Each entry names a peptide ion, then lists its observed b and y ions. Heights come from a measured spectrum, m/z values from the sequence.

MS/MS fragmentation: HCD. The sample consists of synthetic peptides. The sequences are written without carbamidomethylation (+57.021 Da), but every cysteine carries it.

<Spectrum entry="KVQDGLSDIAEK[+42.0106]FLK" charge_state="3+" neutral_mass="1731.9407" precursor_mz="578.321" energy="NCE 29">
<mass>147.113 260.197 321.184 353.710 356.229 364.701 389.229 407.265 422.214 445.771 471.256 528.278 577.371 578.796 641.362 663.849 706.413 728.394 777.451 843.421 890.535 956.505 1005.562 1027.542 1092.594</mass>
<rel>1300 500 100 100 200 200 1100 800 600 500 600 1200 1801 100 1801 200 4299 900 10000 9502 1000 1100 800 200 500</rel>
<assignment>"y_1" "y_2" "b_6++" "y_5++" "b_3" "b_7++" "y_6++" "y_3" "b_8++" "y_7++" "b_4" "b_5" "y_4" "b_11++" "b_6" "b_12++" "y_5" "b_7" "y_6" "b_8" "y_7" "b_9" "y_8" "b_10" "y_9"</assignment>
</Spectrum>

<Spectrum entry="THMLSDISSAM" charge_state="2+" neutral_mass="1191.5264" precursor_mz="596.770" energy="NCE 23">
<mass>150.058 221.095 239.114 308.127 370.154 395.159 399.694 443.210 483.238 486.726 508.244 522.245 570.270 685.297 710.303 798.381 885.413 954.427 972.445 1043.483</mass>
<rel>9849 8184 454 3030 606 3181 5151 2727 1212 909 1212 1970 757 4092 303 9395 5757 10000 5757 7578</rel>
<assignment>"y_1" "y_2" "b_2" "y_3" "b_3" "y_4" "b_7++" "b_8++" "b_4" "b_9++" "y_5" "b_10++" "b_5" "b_6" "y_7" "b_7" "b_8" "y_9" "b_9" "b_10"</assignment>
</Spectrum>

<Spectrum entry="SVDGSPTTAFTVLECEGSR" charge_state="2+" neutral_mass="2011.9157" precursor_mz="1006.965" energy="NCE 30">
<mass>175.119 187.108 262.151 302.135 319.172 359.156 446.188 448.215 543.241 608.246 644.289 737.288 745.336 784.375 816.373 827.891 850.372 949.441 963.442 1050.488 1197.557 1268.594 1369.642 1470.689 1567.742 1654.774 1826.823</mass>
<rel>500 1600 200 1000 1500 500 1300 800 200 3201 200 4800 200 7002 300 300 8501 4399 300 8198 10000 5200 3999 1500 9502 300 300</rel>
<assignment>"y_1" "b_2" "y_2" "b_3" "y_3" "b_4" "b_5" "y_4" "b_6" "y_5" "b_7" "y_6" "b_8" "y_14++" "b_9" "y_15++" "y_7" "y_8" "b_10" "y_9" "y_10" "y_11" "y_12" "y_13" "y_14" "y_15" "y_17"</assignment>
</Spectrum>

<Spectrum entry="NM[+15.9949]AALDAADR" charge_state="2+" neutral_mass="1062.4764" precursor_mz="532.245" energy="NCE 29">
<mass>175.119 262.086 290.146 330.669 333.123 361.183 404.160 432.220 475.224 517.244 547.247 660.331 731.368 802.405</mass>
<rel>1300 6699 300 200 2900 600 1500 3101 400 200 4900 5601 7900 10000</rel>
<assignment>"y_1" "b_2" "y_2" "y_6++" "b_3" "y_3" "b_4" "y_4" "y_9++" "b_5" "y_5" "y_6" "y_7" "y_8"</assignment>
</Spectrum>

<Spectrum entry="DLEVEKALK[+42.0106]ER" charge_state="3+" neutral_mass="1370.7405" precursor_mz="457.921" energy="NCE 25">
<mass>175.119 229.118 304.162 358.161 393.745 458.267 474.267 507.801 572.322 587.351 658.388 786.483 915.526</mass>
<rel>200 2100 200 600 800 3201 700 3601 10000 600 1100 400 300</rel>
<assignment>"y_1" "b_2" "y_2" "b_3" "y_6++" "y_7++" "y_3" "y_8++" "y_9++" "y_4" "y_5" "y_6" "y_7"</assignment>
</Spectrum>